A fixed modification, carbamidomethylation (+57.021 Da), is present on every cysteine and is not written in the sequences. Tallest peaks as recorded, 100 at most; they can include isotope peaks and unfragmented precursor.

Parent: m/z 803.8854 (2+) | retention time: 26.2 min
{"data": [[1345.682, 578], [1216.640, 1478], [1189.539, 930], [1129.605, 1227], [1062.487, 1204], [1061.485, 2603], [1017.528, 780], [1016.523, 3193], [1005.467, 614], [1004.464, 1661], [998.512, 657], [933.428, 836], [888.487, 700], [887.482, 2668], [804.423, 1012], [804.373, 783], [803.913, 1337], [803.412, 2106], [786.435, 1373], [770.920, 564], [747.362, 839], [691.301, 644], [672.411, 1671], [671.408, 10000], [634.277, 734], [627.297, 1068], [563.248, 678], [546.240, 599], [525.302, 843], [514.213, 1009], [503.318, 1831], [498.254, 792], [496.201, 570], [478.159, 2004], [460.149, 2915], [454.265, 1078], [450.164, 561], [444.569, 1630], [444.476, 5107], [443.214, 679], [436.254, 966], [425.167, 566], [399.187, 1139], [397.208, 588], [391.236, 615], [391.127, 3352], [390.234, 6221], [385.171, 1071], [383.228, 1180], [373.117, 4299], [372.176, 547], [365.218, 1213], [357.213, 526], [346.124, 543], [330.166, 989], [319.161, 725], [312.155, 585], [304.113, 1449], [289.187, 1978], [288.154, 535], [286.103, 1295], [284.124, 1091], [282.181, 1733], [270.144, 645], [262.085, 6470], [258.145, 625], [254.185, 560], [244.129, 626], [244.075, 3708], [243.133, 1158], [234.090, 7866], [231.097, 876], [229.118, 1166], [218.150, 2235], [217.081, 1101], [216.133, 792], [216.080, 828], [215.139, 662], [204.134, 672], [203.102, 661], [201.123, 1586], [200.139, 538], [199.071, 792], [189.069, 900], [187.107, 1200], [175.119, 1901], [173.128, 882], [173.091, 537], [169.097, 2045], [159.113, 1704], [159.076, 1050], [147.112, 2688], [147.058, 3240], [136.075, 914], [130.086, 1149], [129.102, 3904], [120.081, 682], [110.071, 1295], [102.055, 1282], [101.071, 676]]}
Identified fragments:
y1 147.112
y2 218.150
y3 289.187
y4 390.234
y5 503.318
y7 671.408
y8 786.435
y9 887.482
y10 1016.523
y11 1129.605
y12 1216.640
y13 1345.682
b2 262.085
b3 391.127
b4 478.159
y1-H2O 129.102
y1-NH3 130.086
y2-H2O 200.139
y2-NH3 201.123
y10-H2O 998.512
b2-H2O 244.075
b3-H2O 373.117
b4-H2O 460.149
a1 147.058
a2 234.090
a4 450.164
int(PA) 169.097
int(TA) 173.091
int(SE-H2O) 199.071
int(ET-CO) 203.102
int(IT) 215.139
int(SE) 217.081
int(ET) 231.097
int(LE) 243.133
int(TAA) 244.129
int(PAI) 282.181
int(DPA) 284.124
int(SES-H2O) 286.103
int(SES) 304.113
int(ESL-H2O) 312.155
int(ESL) 330.166
int(ETD) 346.124
int(AITA) 357.213
int(PAIT) 383.228
int(TDPA) 385.171
int(DPAI) 397.208
int(PAITA) 454.265
int(PAITAA) 525.302
immonium E 102.055
y4 isotope 391.236
y7 isotope 672.411
y9 isotope 888.487
y10 isotope 1017.528
Candidates, best first: {"(carb)-MSESLETDPAITAAK": "firm"}
PTMs: carbamylation on the N-terminus
Precursor mass error: +0.4 ppm
Share of listed intensity explained: 67%
Bond coverage: 12 of 14
Observed mass: 1605.756 Da

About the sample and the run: The origin of the sample is Homo sapiens. Sample details: clinical group: histologically normal; time: fetal; material: brain; extract: SDS-PAGE gel protein fractionation; method: gel fractionation, LTQ Orbitrap Velos; fraction: 23. Proteins were digested with trypsin. Spectra were acquired by HCD fragmentation.